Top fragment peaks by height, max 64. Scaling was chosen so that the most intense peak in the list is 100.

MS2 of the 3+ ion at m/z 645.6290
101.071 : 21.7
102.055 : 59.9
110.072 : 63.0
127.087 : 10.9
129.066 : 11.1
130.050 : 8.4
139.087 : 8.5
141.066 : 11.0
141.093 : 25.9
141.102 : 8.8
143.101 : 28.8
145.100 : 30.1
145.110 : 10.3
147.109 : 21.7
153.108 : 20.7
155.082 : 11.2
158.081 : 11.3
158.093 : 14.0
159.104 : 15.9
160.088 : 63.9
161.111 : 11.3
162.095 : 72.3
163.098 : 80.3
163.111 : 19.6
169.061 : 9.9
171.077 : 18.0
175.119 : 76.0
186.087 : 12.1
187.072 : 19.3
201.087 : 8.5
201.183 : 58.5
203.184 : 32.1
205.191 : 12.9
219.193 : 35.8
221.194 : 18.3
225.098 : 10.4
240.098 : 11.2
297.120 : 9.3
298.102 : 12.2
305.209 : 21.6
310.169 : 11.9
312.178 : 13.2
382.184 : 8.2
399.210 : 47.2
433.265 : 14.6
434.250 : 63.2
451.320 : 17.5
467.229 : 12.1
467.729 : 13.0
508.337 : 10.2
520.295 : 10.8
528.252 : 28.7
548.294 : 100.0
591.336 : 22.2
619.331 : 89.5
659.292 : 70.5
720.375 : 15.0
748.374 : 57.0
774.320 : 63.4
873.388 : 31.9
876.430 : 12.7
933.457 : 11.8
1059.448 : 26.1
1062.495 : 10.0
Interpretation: (+304.21)-ENAEQGEVDMESHR
Estimated confidence: 99%
Matched intensity: 54% | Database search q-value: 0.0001 | Protein's organism: Homo sapiens | Observed mass: 1933.865 Da | Residues the ladder does not order: none
Ions assigned: {"Q immonium": 101.07, "E immonium": 102.06, "H immonium": 110.07, "y1-NH3": 158.09, "int. GE-H2O": 169.06, "y1": 175.12, "int. NA": 186.09, "int. GE": 187.07, "int. AE": 201.09, "int. SH": 225.10, "y2": 312.18, "y3-NH3": 382.18, "y3": 399.21, "b1": 434.25, "y4": 528.25, "b2": 548.29, "a3": 591.34, "b3": 619.33, "y5": 659.29, "b4": 748.37, "y6": 774.32, "y7": 873.39, "b5": 876.43, "b6": 933.46, "y9": 1059.45, "b7": 1062.50}

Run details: This sample is of Homo sapiens origin. Experimental condition: material: uterosacral ligament connective tissue. The digest was prepared with trypsin. For these measurements the instrument was Q Exactive.